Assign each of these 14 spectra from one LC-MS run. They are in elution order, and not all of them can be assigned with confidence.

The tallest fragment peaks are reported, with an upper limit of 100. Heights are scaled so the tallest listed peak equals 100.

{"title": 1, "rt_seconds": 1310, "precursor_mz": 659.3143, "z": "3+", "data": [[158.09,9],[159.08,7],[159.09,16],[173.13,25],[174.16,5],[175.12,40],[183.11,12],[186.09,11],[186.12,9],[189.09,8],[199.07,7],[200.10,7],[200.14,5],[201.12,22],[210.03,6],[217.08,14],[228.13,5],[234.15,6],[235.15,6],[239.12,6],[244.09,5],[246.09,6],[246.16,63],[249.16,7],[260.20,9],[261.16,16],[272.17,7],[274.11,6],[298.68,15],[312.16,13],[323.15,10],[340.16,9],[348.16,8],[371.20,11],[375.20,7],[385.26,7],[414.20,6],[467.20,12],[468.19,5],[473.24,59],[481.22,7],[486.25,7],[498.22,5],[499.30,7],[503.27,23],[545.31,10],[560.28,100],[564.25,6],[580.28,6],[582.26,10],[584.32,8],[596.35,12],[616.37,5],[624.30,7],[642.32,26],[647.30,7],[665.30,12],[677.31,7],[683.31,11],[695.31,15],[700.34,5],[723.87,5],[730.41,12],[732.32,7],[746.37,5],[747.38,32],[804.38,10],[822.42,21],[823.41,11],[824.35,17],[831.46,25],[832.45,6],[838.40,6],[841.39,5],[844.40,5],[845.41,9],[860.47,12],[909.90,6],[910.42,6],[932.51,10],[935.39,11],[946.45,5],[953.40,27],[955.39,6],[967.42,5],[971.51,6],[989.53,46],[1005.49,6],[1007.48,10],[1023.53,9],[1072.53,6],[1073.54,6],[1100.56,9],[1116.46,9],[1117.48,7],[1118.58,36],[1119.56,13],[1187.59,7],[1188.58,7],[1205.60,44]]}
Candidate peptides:
1) HTNNLDEEYIYNVHSK | 0.99
Calculated monoisotopic mass: 1974.9072 Da
Intensity explained: 16%
Residues whose order the peaks leave open: H1-T2, N12-V13, S15-K16
Interpreted peaks: 234.15 = y2; 239.12 = b2; 348.16 = b6^2+; 371.20 = y3; 467.20 = b4; 468.19 = b8-H2O^2+; 580.28 = b5; 584.32 = y5; 677.31 = b6-H2O; 695.31 = b6; 746.37 = y12-H2O^2+; 747.38 = y6; 824.35 = b7; 860.47 = y7; 935.39 = b8-H2O; 953.40 = b8; 1023.53 = y8; 1116.46 = b9

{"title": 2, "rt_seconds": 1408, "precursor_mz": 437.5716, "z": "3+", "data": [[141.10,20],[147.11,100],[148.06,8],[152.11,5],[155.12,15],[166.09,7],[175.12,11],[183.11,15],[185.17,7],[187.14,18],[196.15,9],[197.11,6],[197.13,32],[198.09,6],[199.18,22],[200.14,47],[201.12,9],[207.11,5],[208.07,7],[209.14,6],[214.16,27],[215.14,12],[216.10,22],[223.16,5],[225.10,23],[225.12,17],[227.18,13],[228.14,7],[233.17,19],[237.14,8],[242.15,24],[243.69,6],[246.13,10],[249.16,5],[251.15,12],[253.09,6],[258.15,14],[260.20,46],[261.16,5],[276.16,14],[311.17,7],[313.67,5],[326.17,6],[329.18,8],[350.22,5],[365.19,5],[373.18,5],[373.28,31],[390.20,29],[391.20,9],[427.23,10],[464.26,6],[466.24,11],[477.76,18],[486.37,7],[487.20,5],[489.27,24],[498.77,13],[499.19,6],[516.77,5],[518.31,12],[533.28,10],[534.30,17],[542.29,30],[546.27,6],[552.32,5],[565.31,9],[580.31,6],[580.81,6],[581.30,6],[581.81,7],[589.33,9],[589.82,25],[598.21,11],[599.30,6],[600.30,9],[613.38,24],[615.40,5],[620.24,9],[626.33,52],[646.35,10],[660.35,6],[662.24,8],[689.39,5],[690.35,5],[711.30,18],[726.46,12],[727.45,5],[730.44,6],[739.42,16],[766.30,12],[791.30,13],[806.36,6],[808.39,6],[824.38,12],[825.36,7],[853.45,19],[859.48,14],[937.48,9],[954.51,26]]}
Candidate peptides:
1) NISHEDEIILK | 0.99
Calculated monoisotopic mass: 1309.6878 Da
Intensity explained: 28%
Residues whose order the peaks leave open: N1-I2
Interpreted peaks: 147.11 = y1; 187.14 = y3^2+; 200.14 = a2; 228.14 = b2; 243.69 = y4^2+; 260.20 = y2; 373.28 = y3; 486.37 = y4; 487.20 = EDEI internal; 498.77 = y8^2+; 533.28 = y9-H2O^2+; 542.29 = y9^2+; 589.82 = y10-H2O^2+; 615.40 = y5; 730.44 = y6; 859.48 = y7
Probably co-isolated: IQLTNIHVNEK, charge 3, m/z 436.91; its peaks: 242.15 = b2; 276.16 = y2; 390.20 = y3; 489.27 = y4; 626.33 = y5; 853.45 = y7; 954.51 = y8

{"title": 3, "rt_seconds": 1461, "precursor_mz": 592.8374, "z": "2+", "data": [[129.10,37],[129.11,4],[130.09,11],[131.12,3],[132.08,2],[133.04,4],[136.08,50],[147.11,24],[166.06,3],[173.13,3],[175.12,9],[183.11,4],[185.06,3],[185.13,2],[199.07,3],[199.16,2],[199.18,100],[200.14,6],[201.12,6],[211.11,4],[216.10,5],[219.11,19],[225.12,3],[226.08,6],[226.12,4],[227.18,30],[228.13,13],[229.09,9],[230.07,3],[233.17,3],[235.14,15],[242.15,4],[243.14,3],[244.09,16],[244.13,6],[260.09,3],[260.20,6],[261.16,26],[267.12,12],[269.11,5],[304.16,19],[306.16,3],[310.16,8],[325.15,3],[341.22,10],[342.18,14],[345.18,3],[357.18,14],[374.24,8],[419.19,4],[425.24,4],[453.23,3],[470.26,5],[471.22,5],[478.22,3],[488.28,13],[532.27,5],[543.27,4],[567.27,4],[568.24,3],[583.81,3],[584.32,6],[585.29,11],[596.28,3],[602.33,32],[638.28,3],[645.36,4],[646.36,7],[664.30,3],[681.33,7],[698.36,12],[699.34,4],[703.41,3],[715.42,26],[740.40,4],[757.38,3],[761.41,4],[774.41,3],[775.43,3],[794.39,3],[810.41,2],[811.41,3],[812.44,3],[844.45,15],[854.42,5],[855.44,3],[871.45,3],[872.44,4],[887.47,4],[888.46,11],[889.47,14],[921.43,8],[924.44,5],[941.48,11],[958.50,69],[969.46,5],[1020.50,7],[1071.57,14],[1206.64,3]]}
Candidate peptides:
1) LLNEINNINK | 0.99
Calculated monoisotopic mass: 1183.6561 Da
Intensity explained: 56%
Residues whose order the peaks leave open: none
Interpreted peaks: 129.10 = y1-H2O; 130.09 = y1-NH3; 147.11 = y1; 199.18 = a2; 200.14 = LN-CO internal; 216.10 = NE-CO internal; 226.08 = NE-H2O internal; 227.18 = b2; 228.13 = LN internal; 229.09 = NN internal; 244.09 = NE internal; 244.13 = y2-NH3; 261.16 = y2; 341.22 = b3; 342.18 = INN internal; 357.18 = LNE internal; 374.24 = y3; 453.23 = b4-NH3; 470.26 = b4; 488.28 = y4; 584.32 = prec-NH3^2+; 602.33 = y5; 715.42 = y6; 844.45 = y7; 941.48 = y8-NH3; 958.50 = y8; 1071.57 = y9

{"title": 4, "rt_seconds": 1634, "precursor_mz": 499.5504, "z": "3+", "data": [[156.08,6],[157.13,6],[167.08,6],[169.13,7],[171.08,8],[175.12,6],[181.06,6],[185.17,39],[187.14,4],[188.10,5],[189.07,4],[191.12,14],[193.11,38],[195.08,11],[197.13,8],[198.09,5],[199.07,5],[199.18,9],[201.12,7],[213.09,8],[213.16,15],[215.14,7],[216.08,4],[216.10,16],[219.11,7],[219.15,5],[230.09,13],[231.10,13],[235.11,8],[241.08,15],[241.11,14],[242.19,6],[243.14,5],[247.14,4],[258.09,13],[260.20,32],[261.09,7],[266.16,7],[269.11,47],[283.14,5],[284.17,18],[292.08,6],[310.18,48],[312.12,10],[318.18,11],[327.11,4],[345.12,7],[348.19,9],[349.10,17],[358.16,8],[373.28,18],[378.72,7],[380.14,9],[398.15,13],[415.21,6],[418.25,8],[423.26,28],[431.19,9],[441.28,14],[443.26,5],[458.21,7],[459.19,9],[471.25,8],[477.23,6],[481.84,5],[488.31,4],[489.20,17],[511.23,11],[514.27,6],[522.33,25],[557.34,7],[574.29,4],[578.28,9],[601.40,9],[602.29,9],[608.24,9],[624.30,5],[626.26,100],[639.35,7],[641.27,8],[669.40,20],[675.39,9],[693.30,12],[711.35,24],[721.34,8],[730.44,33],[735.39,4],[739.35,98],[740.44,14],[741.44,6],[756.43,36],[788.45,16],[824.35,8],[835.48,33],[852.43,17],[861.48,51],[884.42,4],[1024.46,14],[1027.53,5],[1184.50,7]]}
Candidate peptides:
1) TNPC[Carbamidomethyl]SLMDYMHK | 0.90
Calculated monoisotopic mass: 1495.6258 Da
Intensity explained: 9%
Residues whose order the peaks leave open: T1-N2, S5-L6, H11-K12
Interpreted peaks: 188.10 = a2; 198.09 = b2-H2O; 199.07 = b2-NH3; 216.10 = b2; 266.16 = y2-H2O; 284.17 = y2; 415.21 = y3; 578.28 = y4; 641.27 = y10^2+; 693.30 = y5; 824.35 = y6; 1024.46 = y8; 1184.50 = y9

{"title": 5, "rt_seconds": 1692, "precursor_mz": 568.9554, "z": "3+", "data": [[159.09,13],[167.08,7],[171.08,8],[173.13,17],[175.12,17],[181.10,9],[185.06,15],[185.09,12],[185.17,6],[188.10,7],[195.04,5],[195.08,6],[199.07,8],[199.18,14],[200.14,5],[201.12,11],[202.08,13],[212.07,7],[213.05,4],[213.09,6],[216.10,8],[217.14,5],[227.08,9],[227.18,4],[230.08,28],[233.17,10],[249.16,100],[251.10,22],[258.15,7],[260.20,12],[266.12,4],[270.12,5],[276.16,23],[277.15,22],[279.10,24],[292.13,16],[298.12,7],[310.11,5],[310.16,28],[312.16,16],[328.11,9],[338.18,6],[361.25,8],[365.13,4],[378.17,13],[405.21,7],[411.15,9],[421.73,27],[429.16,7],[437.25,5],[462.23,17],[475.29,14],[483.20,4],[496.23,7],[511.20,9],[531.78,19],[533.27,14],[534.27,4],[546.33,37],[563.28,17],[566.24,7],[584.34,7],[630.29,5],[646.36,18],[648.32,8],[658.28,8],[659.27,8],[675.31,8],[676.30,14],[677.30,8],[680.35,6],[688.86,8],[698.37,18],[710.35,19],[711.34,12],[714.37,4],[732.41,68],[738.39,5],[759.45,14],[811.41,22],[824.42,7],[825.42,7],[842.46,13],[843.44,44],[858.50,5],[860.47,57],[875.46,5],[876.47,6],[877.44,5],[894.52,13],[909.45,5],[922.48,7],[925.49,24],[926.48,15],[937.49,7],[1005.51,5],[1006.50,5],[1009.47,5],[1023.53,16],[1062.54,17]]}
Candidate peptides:
1) DNVNSIHNINFVYR | 0.90
Calculated monoisotopic mass: 1703.8380 Da
Intensity explained: 15%
Residues whose order the peaks leave open: D1-N2, N4-I6, N8-I9, N10-F11
Interpreted peaks: 175.12 = y1; 202.08 = a2; 212.07 = b2-H2O; 213.05 = b2-NH3; 230.08 = b2; 338.18 = y2; 437.25 = y3; 531.78 = y8^2+; 563.28 = prec-NH3^3+; 680.35 = y11-NH3^2+; 688.86 = y11^2+; 698.37 = y5; 738.39 = y12^2+; 925.49 = y7; 1062.54 = y8
Probably co-isolated: LYQWANTLK, charge 2, m/z 568.81; its peaks: 260.20 = y2; 277.15 = b2; 361.25 = y3; 405.21 = b3; 475.29 = y4; 546.33 = y5; 732.41 = y6; 860.47 = y7; 1023.53 = y8

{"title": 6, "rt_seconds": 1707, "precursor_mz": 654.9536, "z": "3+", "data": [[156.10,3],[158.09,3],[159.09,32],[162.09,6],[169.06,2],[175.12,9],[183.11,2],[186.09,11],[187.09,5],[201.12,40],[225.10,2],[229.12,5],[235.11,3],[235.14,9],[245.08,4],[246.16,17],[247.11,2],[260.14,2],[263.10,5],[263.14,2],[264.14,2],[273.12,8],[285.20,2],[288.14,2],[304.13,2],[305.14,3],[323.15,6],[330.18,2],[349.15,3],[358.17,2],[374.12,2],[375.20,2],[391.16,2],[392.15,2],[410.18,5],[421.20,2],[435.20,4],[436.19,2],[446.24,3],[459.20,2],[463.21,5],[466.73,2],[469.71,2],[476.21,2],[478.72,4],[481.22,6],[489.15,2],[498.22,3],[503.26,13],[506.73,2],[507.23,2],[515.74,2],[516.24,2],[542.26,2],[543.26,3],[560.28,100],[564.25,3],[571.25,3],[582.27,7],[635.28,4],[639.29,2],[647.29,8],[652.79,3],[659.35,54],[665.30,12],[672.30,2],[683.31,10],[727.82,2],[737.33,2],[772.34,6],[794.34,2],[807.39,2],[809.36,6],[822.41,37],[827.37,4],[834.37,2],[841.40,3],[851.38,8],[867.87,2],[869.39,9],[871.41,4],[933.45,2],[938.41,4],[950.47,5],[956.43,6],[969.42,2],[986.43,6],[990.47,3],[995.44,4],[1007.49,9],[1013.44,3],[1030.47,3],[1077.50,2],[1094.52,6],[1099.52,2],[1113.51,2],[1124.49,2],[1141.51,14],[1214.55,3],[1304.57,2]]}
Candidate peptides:
1) DIFDEEDIDVHNNMEK | 0.90
Calculated monoisotopic mass: 1961.8313 Da
Intensity explained: 12%
Residues whose order the peaks leave open: D1-I2, D4-E5, N12-K16
Interpreted peaks: 201.12 = a2; 229.12 = b2; 358.17 = b3-H2O; 635.28 = y5; 672.30 = y11^2+; 727.82 = y12-H2O^2+; 772.34 = y6; 794.34 = y13^2+; 867.87 = y14^2+; 871.41 = y7; 969.42 = y8-NH3; 986.43 = y8; 1099.52 = y9; 1214.55 = y10
Probably co-isolated: NAHSATTWSGQYVGGAEAR, charge 3, m/z 654.98; its peaks: 175.12 = y1; 186.09 = b2; 246.16 = y2; 323.15 = b3; 375.20 = y3; 410.18 = b4; 481.22 = b5; 503.26 = y5; 560.28 = y6; 582.27 = b6; 659.35 = y7; 683.31 = b7; 822.41 = y8; 869.39 = b8; 950.47 = y9; 956.43 = b9; 1007.49 = y10; 1013.44 = b10; 1094.52 = y11; 1141.51 = b11; 1304.57 = b12

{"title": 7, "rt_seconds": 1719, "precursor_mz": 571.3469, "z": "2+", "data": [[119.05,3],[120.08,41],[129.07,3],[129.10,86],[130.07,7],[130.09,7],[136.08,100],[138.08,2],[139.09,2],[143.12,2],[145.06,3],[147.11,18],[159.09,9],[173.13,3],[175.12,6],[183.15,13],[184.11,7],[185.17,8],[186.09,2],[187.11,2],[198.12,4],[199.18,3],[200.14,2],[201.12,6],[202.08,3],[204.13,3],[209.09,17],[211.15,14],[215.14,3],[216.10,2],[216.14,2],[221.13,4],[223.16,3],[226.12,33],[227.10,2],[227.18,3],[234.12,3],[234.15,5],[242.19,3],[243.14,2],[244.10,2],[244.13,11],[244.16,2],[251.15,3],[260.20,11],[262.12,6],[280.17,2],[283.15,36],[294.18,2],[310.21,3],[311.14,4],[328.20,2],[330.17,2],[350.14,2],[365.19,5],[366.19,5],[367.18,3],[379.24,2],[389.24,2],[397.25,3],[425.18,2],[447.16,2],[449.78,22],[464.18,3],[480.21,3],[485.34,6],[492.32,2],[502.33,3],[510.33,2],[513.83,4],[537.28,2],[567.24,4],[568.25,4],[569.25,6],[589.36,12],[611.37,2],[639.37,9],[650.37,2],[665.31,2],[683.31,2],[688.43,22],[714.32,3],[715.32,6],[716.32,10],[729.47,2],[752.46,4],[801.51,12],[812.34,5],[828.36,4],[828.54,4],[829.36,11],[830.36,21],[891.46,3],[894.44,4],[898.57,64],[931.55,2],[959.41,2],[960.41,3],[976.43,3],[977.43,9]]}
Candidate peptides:
1) DKPLVSLELK | 0.99
Calculated monoisotopic mass: 1140.6754 Da
Intensity explained: 40%
Residues whose order the peaks leave open: none
Interpreted peaks: 129.10 = y1-H2O; 130.09 = y1-NH3; 147.11 = y1; 216.14 = a2; 226.12 = b2-H2O; 227.10 = b2-NH3; 242.19 = y2-H2O; 244.13 = b2; 260.20 = y2; 310.21 = PLV internal; 330.17 = SLE internal; 389.24 = y3; 397.25 = PLVS internal; 449.78 = y8^2+; 502.33 = y4; 510.33 = PLVSL internal; 513.83 = y9^2+; 589.36 = y5; 639.37 = PLVSLE internal; 688.43 = y6; 801.51 = y7; 898.57 = y8
Probably co-isolated: YFNFSDMSK, charge 2, m/z 569.75; its peaks: 234.15 = y2; 311.14 = b2; 365.19 = y3; 480.21 = y4; 567.24 = y5; 714.32 = y6; 828.36 = y7

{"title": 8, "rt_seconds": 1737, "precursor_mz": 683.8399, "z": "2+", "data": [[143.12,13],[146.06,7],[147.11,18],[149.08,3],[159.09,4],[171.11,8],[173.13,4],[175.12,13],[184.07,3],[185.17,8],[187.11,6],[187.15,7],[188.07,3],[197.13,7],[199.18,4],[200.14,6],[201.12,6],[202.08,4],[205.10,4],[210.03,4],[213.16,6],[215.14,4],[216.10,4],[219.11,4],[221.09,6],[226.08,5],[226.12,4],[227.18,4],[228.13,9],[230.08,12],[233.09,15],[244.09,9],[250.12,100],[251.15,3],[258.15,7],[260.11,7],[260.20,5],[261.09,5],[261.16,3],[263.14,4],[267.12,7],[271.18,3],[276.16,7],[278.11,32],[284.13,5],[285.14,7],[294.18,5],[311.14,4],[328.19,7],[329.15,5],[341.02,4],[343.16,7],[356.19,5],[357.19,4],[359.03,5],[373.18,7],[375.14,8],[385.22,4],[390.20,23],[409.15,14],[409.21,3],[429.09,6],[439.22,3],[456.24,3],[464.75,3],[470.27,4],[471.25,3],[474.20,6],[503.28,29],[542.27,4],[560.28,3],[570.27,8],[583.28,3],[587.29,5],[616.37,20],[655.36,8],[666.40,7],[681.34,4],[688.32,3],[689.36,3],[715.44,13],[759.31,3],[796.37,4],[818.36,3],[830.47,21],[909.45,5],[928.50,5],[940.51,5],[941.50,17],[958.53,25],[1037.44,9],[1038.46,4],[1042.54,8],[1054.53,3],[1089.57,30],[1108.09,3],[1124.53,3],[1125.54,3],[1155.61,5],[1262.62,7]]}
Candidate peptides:
1) NYMQDVILNEK | 0.99
Calculated monoisotopic mass: 1365.6599 Da
Intensity explained: 57%
Residues whose order the peaks leave open: N1-Y2
Interpreted peaks: 147.11 = y1; 185.17 = VI-CO internal; 199.18 = IL-CO internal; 200.14 = LN-CO internal; 213.16 = VI internal; 216.10 = QD-CO internal; 227.18 = IL internal; 228.13 = LN internal; 244.09 = QD internal; 250.12 = a2; 258.15 = y2-H2O; 260.11 = MQ internal; 261.09 = b2-NH3; 276.16 = y2; 278.11 = b2; 328.19 = DVI internal; 343.16 = QDV internal; 373.18 = y3-NH3; 375.14 = MQD internal; 390.20 = y3; 409.15 = b3; 456.24 = QDVI internal; 471.25 = y8-NH3^2+; 474.20 = MQDV internal; 503.28 = y4; 616.37 = y5; 715.44 = y6; 830.47 = y7; 940.51 = y8-H2O; 941.50 = y8-NH3; 958.53 = y8; 1089.57 = y9

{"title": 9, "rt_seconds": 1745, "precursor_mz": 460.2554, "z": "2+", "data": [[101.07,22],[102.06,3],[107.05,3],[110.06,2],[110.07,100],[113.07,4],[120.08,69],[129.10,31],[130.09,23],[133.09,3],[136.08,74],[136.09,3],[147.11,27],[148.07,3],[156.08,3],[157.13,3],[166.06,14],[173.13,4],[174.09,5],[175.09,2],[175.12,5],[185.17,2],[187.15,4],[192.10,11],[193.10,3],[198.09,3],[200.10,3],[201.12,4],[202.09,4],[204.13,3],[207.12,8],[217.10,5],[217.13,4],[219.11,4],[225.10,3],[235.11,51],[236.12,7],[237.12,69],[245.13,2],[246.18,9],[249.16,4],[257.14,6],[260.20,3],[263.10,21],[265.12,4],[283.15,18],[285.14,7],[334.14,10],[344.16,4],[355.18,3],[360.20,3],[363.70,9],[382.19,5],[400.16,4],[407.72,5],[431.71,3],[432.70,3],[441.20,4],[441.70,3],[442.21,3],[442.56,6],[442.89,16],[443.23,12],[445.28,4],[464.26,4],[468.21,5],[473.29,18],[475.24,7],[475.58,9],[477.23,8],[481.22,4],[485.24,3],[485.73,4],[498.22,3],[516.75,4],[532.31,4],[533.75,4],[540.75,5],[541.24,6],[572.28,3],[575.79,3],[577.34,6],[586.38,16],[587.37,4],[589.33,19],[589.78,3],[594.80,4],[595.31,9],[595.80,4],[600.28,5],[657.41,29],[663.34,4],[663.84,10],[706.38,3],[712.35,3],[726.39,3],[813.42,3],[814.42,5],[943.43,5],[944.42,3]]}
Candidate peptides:
1) DFALINAR | 0.95
Calculated monoisotopic mass: 918.4923 Da
Intensity explained: 23%
Residues whose order the peaks leave open: D1-F2, N6-A7
Interpreted peaks: 120.08 = imm F; 175.12 = y1; 235.11 = a2; 263.10 = b2; 334.14 = b3; 360.20 = y3; 445.28 = FALI internal; 473.29 = y4; 586.38 = y5; 657.41 = y6

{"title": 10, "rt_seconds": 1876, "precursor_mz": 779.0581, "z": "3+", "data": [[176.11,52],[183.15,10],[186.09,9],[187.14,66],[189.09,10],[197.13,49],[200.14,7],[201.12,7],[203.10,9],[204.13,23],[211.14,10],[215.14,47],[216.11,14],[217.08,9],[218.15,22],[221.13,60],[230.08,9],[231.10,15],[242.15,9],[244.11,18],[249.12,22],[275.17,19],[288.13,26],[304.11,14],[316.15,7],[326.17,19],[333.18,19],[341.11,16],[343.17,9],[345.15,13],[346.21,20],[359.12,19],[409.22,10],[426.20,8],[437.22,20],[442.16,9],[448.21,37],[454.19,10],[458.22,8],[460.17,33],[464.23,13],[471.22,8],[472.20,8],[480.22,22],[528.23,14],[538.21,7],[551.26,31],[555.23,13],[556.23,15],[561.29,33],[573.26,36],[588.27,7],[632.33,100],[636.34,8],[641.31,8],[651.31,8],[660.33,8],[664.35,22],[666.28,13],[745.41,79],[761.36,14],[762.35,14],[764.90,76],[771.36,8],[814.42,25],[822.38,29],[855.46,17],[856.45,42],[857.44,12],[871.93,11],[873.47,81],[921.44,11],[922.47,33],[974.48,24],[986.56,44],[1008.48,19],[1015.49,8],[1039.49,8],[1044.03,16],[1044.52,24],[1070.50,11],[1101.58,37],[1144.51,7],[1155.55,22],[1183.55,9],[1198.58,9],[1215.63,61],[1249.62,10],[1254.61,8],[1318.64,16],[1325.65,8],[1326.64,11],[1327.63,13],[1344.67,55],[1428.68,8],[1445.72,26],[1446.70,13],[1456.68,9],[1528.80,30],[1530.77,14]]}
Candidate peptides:
1) FTGWTDVPLSEKGEEEAIAAGK | 0.99
Calculated monoisotopic mass: 2334.1380 Da
Intensity explained: 24%
Residues whose order the peaks leave open: F1-T2, P8-L9, S10-K12, G13-I18, G21-K22
Interpreted peaks: 204.13 = y2; 221.13 = a2; 249.12 = b2; 275.17 = y3; 288.13 = b3-H2O; 316.15 = TDV internal; 346.21 = y4; 651.31 = y13-NH3^2+; 764.90 = y15^2+; 814.42 = y16^2+; 871.93 = y17^2+; 922.47 = y18^2+; 974.48 = y10; 1015.49 = y19^2+; 1044.03 = y20^2+; 1044.52 = y20^2+ iso1; 1318.64 = y13; 1344.67 = b12-NH3; 1528.80 = y15

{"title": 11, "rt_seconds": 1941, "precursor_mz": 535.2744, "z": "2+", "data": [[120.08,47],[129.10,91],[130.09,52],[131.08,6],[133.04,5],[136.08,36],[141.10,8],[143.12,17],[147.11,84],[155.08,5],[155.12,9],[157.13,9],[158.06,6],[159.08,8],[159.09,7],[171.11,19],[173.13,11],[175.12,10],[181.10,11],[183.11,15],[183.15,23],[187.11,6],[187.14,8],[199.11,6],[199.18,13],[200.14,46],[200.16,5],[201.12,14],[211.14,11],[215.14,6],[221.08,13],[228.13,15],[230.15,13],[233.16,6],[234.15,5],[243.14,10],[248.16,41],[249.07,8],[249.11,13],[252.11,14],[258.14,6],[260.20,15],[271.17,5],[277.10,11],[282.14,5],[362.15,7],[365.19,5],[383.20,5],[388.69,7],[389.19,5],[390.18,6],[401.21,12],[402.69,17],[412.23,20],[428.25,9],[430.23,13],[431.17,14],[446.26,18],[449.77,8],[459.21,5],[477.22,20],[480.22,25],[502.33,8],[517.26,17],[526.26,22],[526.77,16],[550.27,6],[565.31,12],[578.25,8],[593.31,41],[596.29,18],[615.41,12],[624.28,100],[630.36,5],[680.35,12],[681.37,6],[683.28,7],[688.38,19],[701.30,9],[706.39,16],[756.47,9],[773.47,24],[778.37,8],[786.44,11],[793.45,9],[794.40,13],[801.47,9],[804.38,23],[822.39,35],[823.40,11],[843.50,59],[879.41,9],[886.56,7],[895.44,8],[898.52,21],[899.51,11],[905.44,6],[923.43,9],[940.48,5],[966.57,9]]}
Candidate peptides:
1) KEMYKNEK | 0.55
Interpreted peaks: 129.10 = y1-H2O; 130.09 = y1-NH3; 136.08 = imm Y; 147.11 = y1; 230.15 = a2; 258.14 = b2; 388.69 = b6-H2O^2+; 389.19 = b3; 526.26 = prec-H2O^2+; 526.77 = prec-NH3^2+; 680.35 = b5; 681.37 = y5; 794.40 = b6; 895.44 = a7; 905.44 = b7-H2O; 923.43 = b7

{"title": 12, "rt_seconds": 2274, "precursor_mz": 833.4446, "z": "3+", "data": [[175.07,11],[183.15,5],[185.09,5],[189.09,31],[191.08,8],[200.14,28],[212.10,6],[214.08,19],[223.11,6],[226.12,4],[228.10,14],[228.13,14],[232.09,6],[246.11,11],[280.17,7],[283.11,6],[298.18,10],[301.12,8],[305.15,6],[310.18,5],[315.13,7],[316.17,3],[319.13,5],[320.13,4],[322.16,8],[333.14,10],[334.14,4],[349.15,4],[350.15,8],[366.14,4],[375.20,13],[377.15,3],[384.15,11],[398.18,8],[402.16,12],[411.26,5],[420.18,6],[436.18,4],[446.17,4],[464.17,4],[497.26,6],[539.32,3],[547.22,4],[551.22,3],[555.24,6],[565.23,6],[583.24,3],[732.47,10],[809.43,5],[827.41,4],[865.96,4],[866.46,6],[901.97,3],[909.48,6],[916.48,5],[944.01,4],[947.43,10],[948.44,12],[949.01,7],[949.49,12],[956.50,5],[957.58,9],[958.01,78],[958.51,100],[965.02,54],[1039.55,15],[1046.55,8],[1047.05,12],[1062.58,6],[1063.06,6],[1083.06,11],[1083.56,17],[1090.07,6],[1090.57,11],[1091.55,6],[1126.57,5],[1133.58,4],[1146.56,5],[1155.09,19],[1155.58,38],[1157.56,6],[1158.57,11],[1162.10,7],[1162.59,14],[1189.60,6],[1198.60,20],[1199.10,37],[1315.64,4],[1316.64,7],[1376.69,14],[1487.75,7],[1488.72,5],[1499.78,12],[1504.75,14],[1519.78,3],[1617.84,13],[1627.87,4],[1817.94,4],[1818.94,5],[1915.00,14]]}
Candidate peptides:
1) NLFPNWVKPSDNEPQPLLVYK | 0.90
Calculated monoisotopic mass: 2497.3005 Da
Intensity explained: 9%
Residues whose order the peaks leave open: N1-L2, P4-V7, P9-E13, P14-Q15, P16-V19, Y20-K21
Interpreted peaks: 200.14 = a2; 228.13 = b2; 310.18 = y2; 375.20 = b3; 732.47 = y6; 957.58 = y8; 1062.58 = y18^2+; 1499.78 = y13; 1627.87 = y14

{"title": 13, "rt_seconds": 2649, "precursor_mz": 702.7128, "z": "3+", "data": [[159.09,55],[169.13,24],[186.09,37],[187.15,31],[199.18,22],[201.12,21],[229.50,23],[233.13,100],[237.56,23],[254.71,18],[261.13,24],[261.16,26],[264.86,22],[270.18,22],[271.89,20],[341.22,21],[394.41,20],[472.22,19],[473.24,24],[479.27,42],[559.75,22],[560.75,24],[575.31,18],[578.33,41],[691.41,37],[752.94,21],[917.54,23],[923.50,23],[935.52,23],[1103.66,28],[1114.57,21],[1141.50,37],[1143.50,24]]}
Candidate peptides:
1) M[Oxidation]INEEELKDAIILVFANK | 0.90
Calculated monoisotopic mass: 2105.1078 Da
Intensity explained: 37%
Residues whose order the peaks leave open: M1-I2, N3-K8, A10-I12, F15-A16, N17-K18
Interpreted peaks: 233.13 = a2; 261.13 = b2; 261.16 = y2; 479.27 = y4; 559.75 = b9^2+; 578.33 = y5; 691.41 = y6; 923.50 = b16^2+; 1103.66 = y10

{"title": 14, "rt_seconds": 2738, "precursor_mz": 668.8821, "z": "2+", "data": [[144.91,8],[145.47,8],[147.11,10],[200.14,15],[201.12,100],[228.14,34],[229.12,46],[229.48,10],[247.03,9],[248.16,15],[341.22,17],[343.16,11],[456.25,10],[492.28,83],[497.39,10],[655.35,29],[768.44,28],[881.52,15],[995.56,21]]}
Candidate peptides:
1) DIINLLYPFTK | 0.99
Calculated monoisotopic mass: 1335.7438 Da
Intensity explained: 88%
Residues whose order the peaks leave open: D1-I2, P8-F9
Interpreted peaks: 147.11 = y1; 200.14 = IN-CO internal; 201.12 = a2; 228.14 = IN internal; 229.12 = b2; 248.16 = y2; 341.22 = IIN internal; 456.25 = b4; 492.28 = y4; 655.35 = y5; 768.44 = y6; 881.52 = y7; 995.56 = y8

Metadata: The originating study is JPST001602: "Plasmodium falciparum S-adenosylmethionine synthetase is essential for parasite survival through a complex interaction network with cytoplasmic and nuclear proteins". Sample details: organism: Plasmodium falciparum; strain: NF54; extract: streptavidin pull-down of biotinylated proteins; method: nanoLC-MS/MS Orbitrap Exploris 480 DDA positive mode. Digestion protease: trypsin. Fragmentation by HCD.